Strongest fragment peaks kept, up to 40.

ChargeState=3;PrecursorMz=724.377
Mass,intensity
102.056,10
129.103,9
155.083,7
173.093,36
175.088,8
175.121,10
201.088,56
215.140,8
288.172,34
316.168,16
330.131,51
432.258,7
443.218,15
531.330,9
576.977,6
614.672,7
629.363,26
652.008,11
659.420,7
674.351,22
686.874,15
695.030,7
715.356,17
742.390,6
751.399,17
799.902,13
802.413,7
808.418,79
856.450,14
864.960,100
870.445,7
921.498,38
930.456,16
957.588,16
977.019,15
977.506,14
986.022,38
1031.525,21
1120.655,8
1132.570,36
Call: AEEILNEDHYGLQKVKER [0.99]
Mods: none | Calculated mass: 2170.1018 Da | Backbone bonds with an ion: 13 of 17 | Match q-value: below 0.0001 | From protein: Lon protease (lon, A0A8S0WDQ5) | Position in protein: 313-330 | Species: Acididesulfobacillus acetoxydans | Order not fixed by the main ion series: A1-E2, G11-Q13, K16-E17
Fragment annotation: {"864.960": "y14++", "808.418": "y13++", "201.088": "b2", "330.131": "b3", "986.022": "y16++", "921.498": "y15++", "173.093": "a2", "629.363": "y10++", "751.399": "y12++", "957.588": "y8", "686.874": "y11++", "443.218": "b4", "977.019": "y16-H2O++", "977.506": "y16-NH3++", "856.450": "y14-NH3++", "799.902": "y13-NH3++", "175.121": "y1", "102.056": "imm. E", "531.330": "y4", "1120.655": "y9", "870.445": "b15++", "659.420": "y5", "432.258": "y3", "614.672": "y15+++", "742.390": "y12-H2O++"}

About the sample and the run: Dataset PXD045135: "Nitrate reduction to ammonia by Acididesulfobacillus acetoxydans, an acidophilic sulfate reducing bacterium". This sample is of Acididesulfobacillus acetoxydans origin. Experimental condition: strain: DSM 29876; material: cells; medium: anoxic basal medium with glycerol and yeast extract; time: mid-exponential phase; treatment: nitrate as electron acceptor (20 mM nitrate). Proteins were digested with trypsin. The spectra come from Orbitrap Exploris 480, and fragmentation was by HCD.